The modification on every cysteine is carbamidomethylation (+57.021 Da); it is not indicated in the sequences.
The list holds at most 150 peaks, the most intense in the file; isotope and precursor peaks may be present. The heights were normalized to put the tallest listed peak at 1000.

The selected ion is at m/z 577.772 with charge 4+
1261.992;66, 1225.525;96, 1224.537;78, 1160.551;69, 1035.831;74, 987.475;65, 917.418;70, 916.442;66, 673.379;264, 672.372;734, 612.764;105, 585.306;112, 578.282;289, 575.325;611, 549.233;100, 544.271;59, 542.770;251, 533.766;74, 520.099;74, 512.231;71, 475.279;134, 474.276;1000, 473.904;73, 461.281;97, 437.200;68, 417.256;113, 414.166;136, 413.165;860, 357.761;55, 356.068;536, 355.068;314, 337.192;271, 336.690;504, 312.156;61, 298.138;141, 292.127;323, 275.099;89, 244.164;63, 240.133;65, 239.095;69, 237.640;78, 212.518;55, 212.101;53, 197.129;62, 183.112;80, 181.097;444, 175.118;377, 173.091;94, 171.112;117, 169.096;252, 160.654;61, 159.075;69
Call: YQEEM[Oxidation]KHYVPAEDPTGGGKR, probability 90%
Modifications: oxidation on M5
Theoretical neutral mass: 2307.0590 Da
Explained intensity: 66%
Cleavages seen: 9 of 19
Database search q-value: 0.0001
Protein match: HMG box domain-containing protein (PTTT1_LOCUS4182, A0A8J9TDQ7)
Residues: 30-49
Organism: Phaeodactylum tricornutum
Ion assignments:
m/z 159.075: internal TG
m/z 169.096: internal PA
m/z 175.118: y1
m/z 197.129: internal VP
m/z 237.640: y5++
m/z 275.099: b2-NH3
m/z 292.127: b2
m/z 298.138: internal PAE
m/z 336.690: y7++
m/z 337.192: y7++ isotope
m/z 413.165: internal PAED
m/z 414.166: internal PAED isotope
m/z 417.256: y4
m/z 474.276: y5
m/z 475.279: y5 isotope
m/z 533.766: y11-H2O++
m/z 542.770: y11++
m/z 575.325: y6
m/z 612.764: b9++
m/z 672.372: y7
m/z 673.379: y7 isotope
m/z 916.442: y9
m/z 987.475: y10
m/z 1224.537: b9

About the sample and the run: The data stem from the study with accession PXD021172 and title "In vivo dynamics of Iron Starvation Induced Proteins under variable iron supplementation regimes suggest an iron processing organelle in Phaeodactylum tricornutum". Taxonomy: Phaeodactylum tricornutum. Sample details: material: cells. Proteins were proteolysed with trypsin. The mass spectrometer was Q Exactive Plus.